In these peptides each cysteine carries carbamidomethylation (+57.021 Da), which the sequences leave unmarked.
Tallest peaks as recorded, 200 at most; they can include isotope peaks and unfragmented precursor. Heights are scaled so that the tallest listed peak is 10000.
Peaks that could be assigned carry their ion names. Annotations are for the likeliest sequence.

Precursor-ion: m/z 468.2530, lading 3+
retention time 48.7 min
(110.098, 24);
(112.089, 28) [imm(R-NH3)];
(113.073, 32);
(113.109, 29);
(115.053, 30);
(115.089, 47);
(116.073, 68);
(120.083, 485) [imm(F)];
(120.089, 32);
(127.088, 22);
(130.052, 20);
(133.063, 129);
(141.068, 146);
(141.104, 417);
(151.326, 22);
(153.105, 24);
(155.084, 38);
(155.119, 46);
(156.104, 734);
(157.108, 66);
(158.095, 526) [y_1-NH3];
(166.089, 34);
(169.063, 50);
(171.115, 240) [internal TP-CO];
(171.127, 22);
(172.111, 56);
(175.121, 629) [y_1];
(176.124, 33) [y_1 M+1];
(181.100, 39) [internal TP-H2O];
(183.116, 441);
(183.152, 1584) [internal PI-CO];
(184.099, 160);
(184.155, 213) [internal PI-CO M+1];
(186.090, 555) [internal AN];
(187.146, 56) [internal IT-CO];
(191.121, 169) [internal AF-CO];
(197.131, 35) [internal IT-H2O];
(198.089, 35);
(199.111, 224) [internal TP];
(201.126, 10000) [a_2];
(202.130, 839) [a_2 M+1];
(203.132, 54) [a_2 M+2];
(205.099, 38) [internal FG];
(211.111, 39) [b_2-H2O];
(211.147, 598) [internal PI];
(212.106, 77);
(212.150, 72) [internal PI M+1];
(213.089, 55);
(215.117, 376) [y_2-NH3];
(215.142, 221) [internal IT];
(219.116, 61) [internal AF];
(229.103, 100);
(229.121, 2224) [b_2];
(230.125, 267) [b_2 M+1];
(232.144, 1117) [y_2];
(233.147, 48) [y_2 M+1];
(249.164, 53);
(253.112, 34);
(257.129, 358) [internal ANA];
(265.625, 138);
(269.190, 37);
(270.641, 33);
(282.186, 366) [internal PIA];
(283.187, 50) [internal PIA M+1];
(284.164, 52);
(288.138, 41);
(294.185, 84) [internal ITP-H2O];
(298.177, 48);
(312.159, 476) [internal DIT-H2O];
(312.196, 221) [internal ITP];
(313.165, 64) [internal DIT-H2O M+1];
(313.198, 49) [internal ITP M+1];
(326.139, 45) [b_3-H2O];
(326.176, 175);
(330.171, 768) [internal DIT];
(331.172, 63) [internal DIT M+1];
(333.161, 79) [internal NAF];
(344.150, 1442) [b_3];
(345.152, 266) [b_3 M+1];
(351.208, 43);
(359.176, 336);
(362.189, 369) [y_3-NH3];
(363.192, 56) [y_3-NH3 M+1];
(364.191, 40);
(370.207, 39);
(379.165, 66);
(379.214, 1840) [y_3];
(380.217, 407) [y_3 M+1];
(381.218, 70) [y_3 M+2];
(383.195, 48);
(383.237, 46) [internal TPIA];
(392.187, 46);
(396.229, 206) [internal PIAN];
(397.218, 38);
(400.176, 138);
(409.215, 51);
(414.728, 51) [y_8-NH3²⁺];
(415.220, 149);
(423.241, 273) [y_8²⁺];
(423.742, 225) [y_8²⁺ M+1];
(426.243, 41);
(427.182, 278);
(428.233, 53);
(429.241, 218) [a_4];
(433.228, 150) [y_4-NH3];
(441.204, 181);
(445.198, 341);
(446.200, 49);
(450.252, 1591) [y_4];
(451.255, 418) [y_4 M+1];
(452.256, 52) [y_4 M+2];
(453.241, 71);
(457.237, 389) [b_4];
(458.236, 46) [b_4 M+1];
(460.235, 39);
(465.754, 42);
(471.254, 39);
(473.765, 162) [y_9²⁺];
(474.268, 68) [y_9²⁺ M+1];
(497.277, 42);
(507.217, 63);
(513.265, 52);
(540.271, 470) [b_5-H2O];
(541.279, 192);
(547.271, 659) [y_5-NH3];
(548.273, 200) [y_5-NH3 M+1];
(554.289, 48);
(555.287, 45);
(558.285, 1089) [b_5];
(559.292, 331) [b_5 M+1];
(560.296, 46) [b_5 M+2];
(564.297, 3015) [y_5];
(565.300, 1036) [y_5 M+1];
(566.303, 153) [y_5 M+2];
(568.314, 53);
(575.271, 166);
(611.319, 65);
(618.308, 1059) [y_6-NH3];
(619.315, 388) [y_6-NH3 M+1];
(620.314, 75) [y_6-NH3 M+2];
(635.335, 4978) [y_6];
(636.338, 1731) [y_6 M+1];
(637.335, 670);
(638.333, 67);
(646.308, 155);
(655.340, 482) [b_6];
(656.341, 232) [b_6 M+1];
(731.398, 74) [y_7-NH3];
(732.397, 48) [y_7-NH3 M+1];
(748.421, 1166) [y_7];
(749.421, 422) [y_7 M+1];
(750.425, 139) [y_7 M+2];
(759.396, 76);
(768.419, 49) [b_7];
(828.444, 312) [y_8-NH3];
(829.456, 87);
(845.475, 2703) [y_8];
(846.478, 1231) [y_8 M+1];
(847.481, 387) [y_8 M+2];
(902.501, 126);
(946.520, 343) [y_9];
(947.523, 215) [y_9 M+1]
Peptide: DIDITPIANAFGR
Reliability: confident, 99%
Modifications: none | Monoisotopic mass: 1401.7252 Da | Mass error: +8.5 ppm | Share of listed intensity explained: 88% | Cleavages seen: 11 of 12 | Precursor neutral mass: 1401.737 Da | Order taken from the database: D1-I2

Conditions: The sample under study is from Homo sapiens. Proteins were proteolysed with trypsin. The method of fragmentation was HCD.